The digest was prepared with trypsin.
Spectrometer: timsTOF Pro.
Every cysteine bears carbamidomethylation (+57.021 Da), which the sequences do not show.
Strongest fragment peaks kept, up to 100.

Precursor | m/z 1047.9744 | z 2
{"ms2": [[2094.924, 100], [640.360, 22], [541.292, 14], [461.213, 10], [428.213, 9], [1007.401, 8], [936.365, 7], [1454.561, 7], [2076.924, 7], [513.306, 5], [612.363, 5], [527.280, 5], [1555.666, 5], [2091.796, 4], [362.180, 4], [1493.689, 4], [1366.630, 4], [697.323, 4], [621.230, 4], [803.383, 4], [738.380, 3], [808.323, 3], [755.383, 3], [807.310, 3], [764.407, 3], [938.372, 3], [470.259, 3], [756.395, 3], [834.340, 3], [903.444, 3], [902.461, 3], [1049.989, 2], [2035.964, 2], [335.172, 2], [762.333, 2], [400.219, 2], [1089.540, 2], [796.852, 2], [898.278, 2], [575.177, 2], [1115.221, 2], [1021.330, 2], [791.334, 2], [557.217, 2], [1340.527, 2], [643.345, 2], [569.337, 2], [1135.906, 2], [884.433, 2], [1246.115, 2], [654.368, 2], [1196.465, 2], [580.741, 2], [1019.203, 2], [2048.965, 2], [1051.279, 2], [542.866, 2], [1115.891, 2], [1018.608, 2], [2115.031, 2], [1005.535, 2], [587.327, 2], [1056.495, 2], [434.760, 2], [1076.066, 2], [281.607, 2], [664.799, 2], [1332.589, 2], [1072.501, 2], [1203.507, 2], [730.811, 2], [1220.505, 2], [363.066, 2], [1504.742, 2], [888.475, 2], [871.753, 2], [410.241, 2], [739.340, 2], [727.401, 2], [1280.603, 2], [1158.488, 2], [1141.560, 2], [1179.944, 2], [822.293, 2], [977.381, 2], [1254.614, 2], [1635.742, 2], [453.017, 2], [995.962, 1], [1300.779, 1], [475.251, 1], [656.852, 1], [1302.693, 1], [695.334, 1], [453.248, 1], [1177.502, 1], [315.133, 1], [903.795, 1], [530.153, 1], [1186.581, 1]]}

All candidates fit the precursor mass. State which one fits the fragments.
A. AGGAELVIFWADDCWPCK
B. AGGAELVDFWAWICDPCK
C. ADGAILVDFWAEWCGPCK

C, i.e. ADGAILVDFWAEWCGPCK.

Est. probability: 99%
Peak labels: b4 315.133; a5 400.219; b5 428.213; y4 461.213; internal LVDF 475.251; b6 541.292; a7 612.363; b7 640.360; b8 755.383; y6 807.310; b9-H2O 884.433; b9 902.461; y7 936.365; y8 1007.401; b11-H2O 1141.560; y10 1340.527; precursor 2094.924